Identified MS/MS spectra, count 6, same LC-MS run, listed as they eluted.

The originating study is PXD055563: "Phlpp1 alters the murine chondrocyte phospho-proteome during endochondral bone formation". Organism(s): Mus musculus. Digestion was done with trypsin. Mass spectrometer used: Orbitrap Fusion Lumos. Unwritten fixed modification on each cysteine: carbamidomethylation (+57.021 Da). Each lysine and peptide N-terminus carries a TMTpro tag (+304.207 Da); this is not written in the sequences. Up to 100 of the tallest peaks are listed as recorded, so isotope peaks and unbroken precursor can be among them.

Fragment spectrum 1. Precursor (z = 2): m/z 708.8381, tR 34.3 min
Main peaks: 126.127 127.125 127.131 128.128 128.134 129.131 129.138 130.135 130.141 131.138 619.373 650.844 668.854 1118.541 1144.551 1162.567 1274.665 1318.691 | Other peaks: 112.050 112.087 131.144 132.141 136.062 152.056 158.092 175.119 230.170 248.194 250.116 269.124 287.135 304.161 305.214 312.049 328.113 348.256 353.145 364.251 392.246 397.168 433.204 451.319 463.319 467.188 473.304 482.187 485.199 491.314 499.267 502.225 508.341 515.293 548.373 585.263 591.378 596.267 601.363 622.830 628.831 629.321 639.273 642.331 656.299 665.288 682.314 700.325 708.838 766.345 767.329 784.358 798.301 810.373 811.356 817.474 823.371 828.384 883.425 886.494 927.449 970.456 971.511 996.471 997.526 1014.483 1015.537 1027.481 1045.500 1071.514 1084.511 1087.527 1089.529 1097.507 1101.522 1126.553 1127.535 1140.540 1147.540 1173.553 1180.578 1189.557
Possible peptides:
1. SVQPTS(ph)EER [0.98]
PTMs: phosphorylation on S6
Monoisotopic mass: 1415.6618 Da
Matched intensity: 37%
Marked peaks:
- 112.087: imm. R-NH3
- 126.127: reporter
- 127.125: reporter
- 127.131: reporter
- 128.128: reporter
- 128.134: reporter
- 129.131: reporter
- 129.138: reporter
- 130.135: reporter
- 130.141: reporter
- 131.138: reporter
- 131.144: reporter
- 132.141: reporter
- 158.092: y(1)-NH3
- 175.119: y(1)
- 287.135: y(2)-NH3
- 304.161: y(2)
- 305.214: intact tag
- 364.251: a(1)
- 392.246: b(1)
- 433.204: y(3)
- 463.319: a(2)
- 473.304: b(2)-H2O
- 491.314: b(2)
- 502.225: y(4)-H3PO4
- 591.378: a(3)
- 601.363: b(3)-H2O
- 619.373: b(3)
- 700.325: prec-NH3++
- 708.838: prec++
- 798.301: y(6)
- 817.474: b(5)
- 828.384: y(7)-H3PO4
- 886.494: b(6)-H3PO4
- 927.449: y(8)-H3PO4
- 1015.537: b(7)-H3PO4

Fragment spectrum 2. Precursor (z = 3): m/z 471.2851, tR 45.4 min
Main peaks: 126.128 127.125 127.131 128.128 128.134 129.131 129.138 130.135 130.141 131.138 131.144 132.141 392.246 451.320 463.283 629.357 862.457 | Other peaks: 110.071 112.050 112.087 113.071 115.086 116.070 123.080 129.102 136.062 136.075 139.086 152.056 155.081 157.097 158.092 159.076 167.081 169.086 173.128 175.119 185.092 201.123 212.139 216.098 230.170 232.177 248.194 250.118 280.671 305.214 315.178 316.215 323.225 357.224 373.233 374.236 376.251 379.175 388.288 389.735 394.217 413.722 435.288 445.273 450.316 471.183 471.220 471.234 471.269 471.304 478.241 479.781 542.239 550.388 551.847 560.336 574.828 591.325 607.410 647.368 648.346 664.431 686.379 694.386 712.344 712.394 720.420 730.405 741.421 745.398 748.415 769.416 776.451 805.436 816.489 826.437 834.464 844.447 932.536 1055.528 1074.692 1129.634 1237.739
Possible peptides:
1. SAPSTGGVK [0.99]
PTMs: only the fixed ones
Monoisotopic mass: 1410.8328 Da
Matched intensity: 72%
Marked peaks:
- 126.128: reporter
- 127.125: reporter
- 127.131: reporter
- 128.128: reporter
- 128.134: reporter
- 129.102: internal GV-CO
- 129.131: reporter
- 129.138: reporter
- 130.135: reporter
- 130.141: reporter
- 131.138: reporter
- 131.144: reporter
- 132.141: reporter
- 157.097: internal GV
- 159.076: internal TG
- 167.081: internal PS-H2O
- 185.092: internal PS
- 216.098: internal TGG
- 305.214: intact tag
- 374.236: y(5)-H2O++
- 392.246: b(1)
- 435.288: a(2)
- 445.273: b(2)-H2O
- 451.320: y(1)
- 463.283: b(2)
- 550.388: y(2)
- 560.336: b(3)
- 607.410: y(3)
- 629.357: b(4)-H2O
- 647.368: b(4)
- 664.431: y(4)
- 720.420: a(5)
- 730.405: b(5)-H2O
- 748.415: b(5)
- 805.436: b(6)
- 834.464: a(7)
- 844.447: b(7)-H2O
- 862.457: b(7)
- 932.536: y(7)-NH3

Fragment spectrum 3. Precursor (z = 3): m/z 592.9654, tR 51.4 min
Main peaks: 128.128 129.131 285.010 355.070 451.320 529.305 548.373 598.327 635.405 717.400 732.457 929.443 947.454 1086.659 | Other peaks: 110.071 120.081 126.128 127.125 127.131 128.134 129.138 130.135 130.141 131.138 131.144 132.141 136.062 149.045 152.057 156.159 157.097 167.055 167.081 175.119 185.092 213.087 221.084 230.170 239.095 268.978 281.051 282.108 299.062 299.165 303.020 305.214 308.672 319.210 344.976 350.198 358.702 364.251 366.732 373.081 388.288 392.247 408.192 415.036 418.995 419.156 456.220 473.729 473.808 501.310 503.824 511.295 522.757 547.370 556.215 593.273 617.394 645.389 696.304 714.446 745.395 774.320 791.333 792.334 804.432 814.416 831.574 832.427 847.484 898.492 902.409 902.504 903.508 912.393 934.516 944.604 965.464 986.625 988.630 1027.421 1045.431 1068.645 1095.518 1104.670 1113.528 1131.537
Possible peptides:
1. SHS(ph)FSDPSPK [0.99]
PTMs: phosphorylation on S3
Monoisotopic mass: 1775.8741 Da
Matched intensity: 65%
Marked peaks:
- 110.071: imm. H
- 120.081: imm. F
- 126.128: reporter
- 127.125: reporter
- 127.131: reporter
- 128.128: reporter
- 128.134: reporter
- 129.131: reporter
- 129.138: reporter
- 130.135: reporter
- 130.141: reporter
- 131.138: reporter
- 131.144: reporter
- 132.141: reporter
- 157.097: internal PS-CO
- 167.081: internal PS-H2O
- 185.092: internal PS
- 213.087: internal DP
- 305.214: intact tag
- 364.251: a(1)
- 366.732: y(4)++
- 392.247: b(1)
- 451.320: y(1)
- 501.310: a(2)
- 511.295: b(2)-H2O
- 522.757: b(7)-H3PO4++
- 529.305: b(2)
- 548.373: y(2)
- 598.327: b(3)-H3PO4
- 617.394: y(3)-H2O
- 635.405: y(3)
- 696.304: b(3)
- 714.446: y(4)-H2O
- 732.457: y(4)
- 745.395: b(4)-H3PO4
- 832.427: b(5)-H3PO4
- 847.484: y(5)
- 912.393: b(5)-H2O
- 934.516: y(6)
- 947.454: b(6)-H3PO4
- 1027.421: b(6)-H2O
- 1045.431: b(6)
- 1131.537: b(8)-H3PO4

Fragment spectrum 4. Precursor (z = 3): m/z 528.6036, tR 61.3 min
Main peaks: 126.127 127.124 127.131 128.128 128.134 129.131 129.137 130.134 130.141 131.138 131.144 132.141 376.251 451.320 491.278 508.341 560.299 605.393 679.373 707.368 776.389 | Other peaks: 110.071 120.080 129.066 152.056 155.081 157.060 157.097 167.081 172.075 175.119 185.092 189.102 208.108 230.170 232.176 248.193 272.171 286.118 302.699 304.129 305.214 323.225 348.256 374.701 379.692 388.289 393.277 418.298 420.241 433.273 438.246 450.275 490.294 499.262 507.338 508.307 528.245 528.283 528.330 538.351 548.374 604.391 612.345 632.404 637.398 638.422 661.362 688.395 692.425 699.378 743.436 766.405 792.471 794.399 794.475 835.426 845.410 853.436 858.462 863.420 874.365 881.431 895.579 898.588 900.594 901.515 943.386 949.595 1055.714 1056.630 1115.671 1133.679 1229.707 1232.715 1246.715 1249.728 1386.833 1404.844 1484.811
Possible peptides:
1. ADS(ph)FSSPGK [0.99]
PTMs: phosphorylation on S3
Monoisotopic mass: 1582.7889 Da
Matched intensity: 67%
Marked peaks:
- 120.080: imm. F
- 126.127: reporter
- 127.124: reporter
- 127.131: reporter
- 128.128: reporter
- 128.134: reporter
- 129.131: reporter
- 129.137: reporter
- 130.134: reporter
- 130.141: reporter
- 131.138: reporter
- 131.144: reporter
- 132.141: reporter
- 155.081: internal PG
- 157.097: internal SP-CO
- 167.081: internal SP-H2O
- 185.092: internal SP
- 305.214: intact tag
- 348.256: a(1)
- 376.251: b(1)
- 451.320: y(1)
- 491.278: b(2)
- 508.341: y(2)
- 560.299: b(3)-H3PO4
- 605.393: y(3)
- 692.425: y(4)
- 707.368: b(4)-H3PO4
- 794.399: b(5)-H3PO4
- 874.365: b(5)-H2O
- 881.431: b(6)-H3PO4

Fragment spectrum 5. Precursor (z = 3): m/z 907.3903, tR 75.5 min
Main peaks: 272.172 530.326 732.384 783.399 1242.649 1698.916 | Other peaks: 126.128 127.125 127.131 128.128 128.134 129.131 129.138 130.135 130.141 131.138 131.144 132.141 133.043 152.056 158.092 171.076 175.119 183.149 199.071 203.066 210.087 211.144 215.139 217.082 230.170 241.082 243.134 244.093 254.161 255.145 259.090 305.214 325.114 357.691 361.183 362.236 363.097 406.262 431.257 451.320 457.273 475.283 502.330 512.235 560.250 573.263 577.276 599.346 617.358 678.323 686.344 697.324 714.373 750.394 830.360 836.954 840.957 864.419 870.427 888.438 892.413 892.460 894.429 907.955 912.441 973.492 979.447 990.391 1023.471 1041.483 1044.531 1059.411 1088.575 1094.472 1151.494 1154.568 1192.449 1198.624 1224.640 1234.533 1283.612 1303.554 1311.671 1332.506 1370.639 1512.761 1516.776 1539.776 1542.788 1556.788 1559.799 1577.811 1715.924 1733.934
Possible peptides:
1. GS(ph)VSDCSDGTSELEEPLGEDPR [0.99]
PTMs: phosphorylation on S2
Monoisotopic mass: 2719.1493 Da
Matched intensity: 67%
Marked peaks:
- 126.128: reporter
- 127.125: reporter
- 127.131: reporter
- 128.128: reporter
- 128.134: reporter
- 129.131: reporter
- 129.138: reporter
- 130.135: reporter
- 130.141: reporter
- 131.138: reporter
- 131.144: reporter
- 132.141: reporter
- 133.043: imm. C(cam)
- 158.092: y(1)-NH3
- 175.119: y(1)
- 183.149: internal PL-CO
- 199.071: internal SE-H2O
- 203.066: internal SD
- 211.144: internal PL
- 215.139: internal EL-CO
- 217.082: internal SE
- 241.082: internal EE-H2O
- 243.134: internal EL
- 254.161: y(2)-H2O
- 255.145: y(2)-NH3
- 259.090: internal EE
- 272.172: y(2)
- 305.214: intact tag
- 362.236: b(1)
- 363.097: internal SDC
- 431.257: b(2)-H3PO4
- 512.235: y(9)-H2O++
- 530.326: b(3)-H3PO4
- 573.263: y(5)
- 617.358: b(4)-H3PO4
- 686.344: y(6)
- 697.324: b(4)-H2O
- 732.384: b(5)-H3PO4
- 783.399: y(7)
- 830.360: b(5)
- 892.413: b(6)-H3PO4
- 894.429: y(8)-H2O
- 912.441: y(8)
- 979.447: b(7)-H3PO4
- 990.391: b(6)
- 1023.471: y(9)-H2O
- 1041.483: y(9)
- 1059.411: b(7)-H2O
- 1094.472: b(8)-H3PO4
- 1151.494: b(9)-H3PO4
- 1154.568: y(10)
- 1192.449: b(8)
- 1283.612: y(11)
- 1332.506: b(10)-H2O
- 1370.639: y(12)

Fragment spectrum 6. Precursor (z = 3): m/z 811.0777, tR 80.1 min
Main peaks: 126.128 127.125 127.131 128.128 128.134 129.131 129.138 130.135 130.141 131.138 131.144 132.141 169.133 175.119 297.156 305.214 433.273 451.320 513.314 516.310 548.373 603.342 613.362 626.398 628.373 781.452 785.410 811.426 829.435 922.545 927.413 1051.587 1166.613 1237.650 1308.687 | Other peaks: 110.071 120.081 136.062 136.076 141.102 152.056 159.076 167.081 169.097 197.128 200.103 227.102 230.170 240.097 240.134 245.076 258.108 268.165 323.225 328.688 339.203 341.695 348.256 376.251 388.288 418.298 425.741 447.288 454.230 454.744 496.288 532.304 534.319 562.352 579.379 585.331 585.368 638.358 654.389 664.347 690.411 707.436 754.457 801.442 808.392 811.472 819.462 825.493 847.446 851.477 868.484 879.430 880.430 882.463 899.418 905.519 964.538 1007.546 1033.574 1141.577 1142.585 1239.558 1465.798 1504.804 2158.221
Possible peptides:
1. QTS(ph)PEPVAADEPAQLPAAVR [0.98]
PTMs: phosphorylation on S3
Monoisotopic mass: 2430.2117 Da
Matched intensity: 69%
Marked peaks:
- 126.128: reporter
- 127.125: reporter
- 127.131: reporter
- 128.128: reporter
- 128.134: reporter
- 129.131: reporter
- 129.138: reporter
- 130.135: reporter
- 130.141: reporter
- 131.138: reporter
- 131.144: reporter
- 132.141: reporter
- 141.102: internal PA-CO
- 169.097: internal PA
- 169.133: internal PV-CO
- 175.119: y(1)
- 197.128: internal PV
- 200.103: internal AQ
- 227.102: internal PE
- 240.134: internal PAA
- 245.076: internal DE
- 258.108: internal AAD
- 268.165: internal PVA
- 297.156: internal PAQ
- 305.214: intact tag
- 339.203: internal QLP
- 433.273: b(1)
- 454.230: internal PVAAD
- 496.288: y(5)-NH3
- 513.314: y(5)
- 516.310: b(2)-H2O
- 534.319: b(2)
- 603.342: b(3)-H3PO4
- 626.398: y(6)
- 754.457: y(7)
- 825.493: y(8)
- 829.435: b(5)-H3PO4
- 899.418: a(5)
- 905.519: y(9)-NH3
- 922.545: y(9)
- 927.413: b(5)
- 1033.574: y(10)-H2O
- 1051.587: y(10)
- 1166.613: y(11)
- 1237.650: y(12)
- 1308.687: y(13)
- 1504.804: y(15)